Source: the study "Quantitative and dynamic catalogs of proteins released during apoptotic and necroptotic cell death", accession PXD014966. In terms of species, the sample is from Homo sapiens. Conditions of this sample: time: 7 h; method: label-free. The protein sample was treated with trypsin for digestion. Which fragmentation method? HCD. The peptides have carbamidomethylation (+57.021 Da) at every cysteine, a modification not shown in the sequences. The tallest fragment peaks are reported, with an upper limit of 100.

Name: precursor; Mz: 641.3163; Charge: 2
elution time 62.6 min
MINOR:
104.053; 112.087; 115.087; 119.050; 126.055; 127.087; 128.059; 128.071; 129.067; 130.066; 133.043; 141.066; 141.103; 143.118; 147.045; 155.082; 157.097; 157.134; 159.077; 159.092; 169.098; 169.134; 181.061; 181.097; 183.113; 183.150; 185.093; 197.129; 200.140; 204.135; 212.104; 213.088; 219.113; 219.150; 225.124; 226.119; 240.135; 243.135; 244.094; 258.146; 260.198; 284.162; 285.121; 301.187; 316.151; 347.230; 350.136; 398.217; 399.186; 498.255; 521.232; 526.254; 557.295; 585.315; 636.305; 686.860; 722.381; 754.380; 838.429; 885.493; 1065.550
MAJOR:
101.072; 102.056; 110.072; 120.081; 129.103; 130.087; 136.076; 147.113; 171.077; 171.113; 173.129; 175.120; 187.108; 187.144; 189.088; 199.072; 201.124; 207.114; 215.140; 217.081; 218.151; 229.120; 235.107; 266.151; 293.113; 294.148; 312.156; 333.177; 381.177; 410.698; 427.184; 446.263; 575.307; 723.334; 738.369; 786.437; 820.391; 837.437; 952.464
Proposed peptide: ESLDVYELDAK
Confidence: confident
Close rivals: nothing close
Modified residues: none
Elemental formula: C56H88N12O22
Error: +3.5 ppm
Bond coverage: 9 of 10
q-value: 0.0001
Protein match: Acid ceramidase (ASAH1, Q13510)
Location: 300-310
Organism: Homo sapiens
Precursor neutral mass: 1280.618 Da
Peak labels: [(102.056, "a1"), (129.103, "y1-H2O"), (130.087, "y1-NH3"), (136.076, "Imm-Y"), (147.113, "y1"), (189.088, "a2"), (199.072, "b2-H2O"), (200.140, "y2-H2O"), (201.124, "y2-NH3"), (215.140, "EL-CO internal"), (217.081, "b2"), (218.151, "y2"), (225.124, "EL-H2O internal"), (229.120, "LD internal"), (243.135, "EL internal"), (293.113, "YE internal"), (312.156, "b3-H2O"), (316.151, "y3-NH3"), (333.177, "y3"), (427.184, "b4-H2O"), (446.263, "y4"), (526.254, "b5-H2O"), (557.295, "y5-H2O"), (575.307, "y5"), (738.369, "y6"), (837.437, "y7"), (952.464, "y8"), (1065.550, "y9")]